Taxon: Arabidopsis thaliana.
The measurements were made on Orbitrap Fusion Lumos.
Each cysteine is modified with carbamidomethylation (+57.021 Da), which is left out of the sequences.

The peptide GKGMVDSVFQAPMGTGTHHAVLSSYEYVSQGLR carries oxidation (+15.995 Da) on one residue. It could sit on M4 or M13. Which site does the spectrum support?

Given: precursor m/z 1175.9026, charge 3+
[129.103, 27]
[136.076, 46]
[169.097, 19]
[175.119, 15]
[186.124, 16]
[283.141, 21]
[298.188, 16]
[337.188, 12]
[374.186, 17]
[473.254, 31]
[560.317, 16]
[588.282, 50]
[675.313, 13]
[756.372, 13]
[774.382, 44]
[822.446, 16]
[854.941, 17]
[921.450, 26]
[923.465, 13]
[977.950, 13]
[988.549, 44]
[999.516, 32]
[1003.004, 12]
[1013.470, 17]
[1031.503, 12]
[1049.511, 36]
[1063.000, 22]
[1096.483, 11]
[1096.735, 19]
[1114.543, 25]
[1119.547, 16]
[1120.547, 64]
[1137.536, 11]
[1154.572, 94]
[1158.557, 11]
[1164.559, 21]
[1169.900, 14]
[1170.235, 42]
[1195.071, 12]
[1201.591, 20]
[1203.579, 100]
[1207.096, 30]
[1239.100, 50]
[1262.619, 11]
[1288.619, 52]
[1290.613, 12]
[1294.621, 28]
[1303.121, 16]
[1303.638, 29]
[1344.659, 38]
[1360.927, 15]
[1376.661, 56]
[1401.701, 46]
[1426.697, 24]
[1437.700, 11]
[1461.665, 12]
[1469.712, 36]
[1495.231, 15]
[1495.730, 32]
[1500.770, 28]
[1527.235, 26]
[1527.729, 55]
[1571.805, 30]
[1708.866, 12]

The modification is on M13: GKGMVDSVFQAPM[Oxidation]GTGTHHAVLSSYEYVSQGLR. Supporting ion data: b11 at 1120.547, y22(2+) at 1203.579 and y25(2+) at 1376.661. Fit: M13, not M4.

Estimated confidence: 0.99
Fragment ions:
m/z 136.076: imm(Y)
m/z 169.097: b2-17
m/z 175.119: y1
m/z 186.124: b2
m/z 374.186: b4
m/z 473.254: b5
m/z 560.317: y5
m/z 588.282: b6
m/z 675.313: b7
m/z 756.372: b8-18
m/z 774.382: b8
m/z 822.446: y7
m/z 854.941: y15(2+)
m/z 921.450: b9
m/z 923.465: y16(2+)
m/z 977.950: b19(2+)
m/z 1013.470: b20(2+)
m/z 1031.503: b10-18
m/z 1049.511: b10
m/z 1063.000: b21(2+)
m/z 1114.543: y9
m/z 1119.547: b22(2+)
m/z 1120.547: b11
m/z 1154.572: precursor-64(3+)
m/z 1169.900: precursor-18(3+)
m/z 1170.235: precursor-17(3+)
m/z 1195.071: y22-17(2+)
m/z 1201.591: y10
m/z 1203.579: y22(2+)
m/z 1207.096: y23-64(2+)
m/z 1239.100: y23(2+)
m/z 1288.619: y11
m/z 1294.621: y24-17(2+)
m/z 1303.121: y24(2+)
m/z 1303.638: y24(2+)+i
m/z 1344.659: y25-64(2+)
m/z 1376.661: y25(2+)
m/z 1401.701: y12
m/z 1437.700: y27-64(2+)
m/z 1469.712: y27(2+)
m/z 1500.770: y13
m/z 1571.805: y14
m/z 1708.866: y15